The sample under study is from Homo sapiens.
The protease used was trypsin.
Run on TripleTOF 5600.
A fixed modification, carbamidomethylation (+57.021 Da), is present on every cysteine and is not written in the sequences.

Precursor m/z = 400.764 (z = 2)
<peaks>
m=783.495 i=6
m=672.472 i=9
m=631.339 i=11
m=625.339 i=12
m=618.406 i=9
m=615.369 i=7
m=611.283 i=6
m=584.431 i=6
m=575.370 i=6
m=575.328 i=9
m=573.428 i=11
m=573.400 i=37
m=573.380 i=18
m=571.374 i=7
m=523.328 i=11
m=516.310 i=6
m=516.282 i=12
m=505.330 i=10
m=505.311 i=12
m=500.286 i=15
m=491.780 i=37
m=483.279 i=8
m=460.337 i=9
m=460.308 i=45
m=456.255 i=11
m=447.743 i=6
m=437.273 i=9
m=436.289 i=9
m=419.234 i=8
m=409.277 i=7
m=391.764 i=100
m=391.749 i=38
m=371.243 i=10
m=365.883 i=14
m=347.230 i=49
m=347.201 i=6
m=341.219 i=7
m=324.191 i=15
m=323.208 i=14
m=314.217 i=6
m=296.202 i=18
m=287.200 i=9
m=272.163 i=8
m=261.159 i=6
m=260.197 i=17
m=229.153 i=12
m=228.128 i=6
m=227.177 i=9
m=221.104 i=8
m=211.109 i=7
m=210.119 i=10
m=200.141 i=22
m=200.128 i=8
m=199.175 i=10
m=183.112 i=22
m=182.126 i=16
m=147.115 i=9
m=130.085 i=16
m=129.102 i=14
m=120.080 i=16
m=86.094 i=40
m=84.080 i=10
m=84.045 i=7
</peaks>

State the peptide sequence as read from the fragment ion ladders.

With m/z 400.764 and charge 2+, the precursor has a neutral mass of 799.513 Da.

y series | from C-terminus | start H2O + H+ (19.018):
y1 147.115: +128.097 = K
y2 260.197: +113.082 = L/I
y3 347.230: +87.033 = S
y4 460.308: +113.078 = L/I
y5 573.400: +113.092 = L/I
y6 672.472: +99.072 = V
Subtract the last y ion from the whole peptide (MH+): 128.05 = Q

The spectrum is assigned to QVLLSLK, calculated mass 799.517 Da. These steps cannot tell L from I.

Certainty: firm
Fragment annotation:
imm Q-17	84.045
imm K-17	84.080
imm L/I	86.094
y1-18	129.102
y1-17	130.085
y1	147.115
a2	200.141
b2-17	211.109
internal LL	227.177
y2	260.197
y5^2+	287.200
b3-18	323.208
b3-17	324.191
b3	341.219
y3	347.230
precursor-18^2+	391.764
b4-18	436.289
b4-17	437.273
y4	460.308
b5-18	523.328
y5	573.400
y6	672.472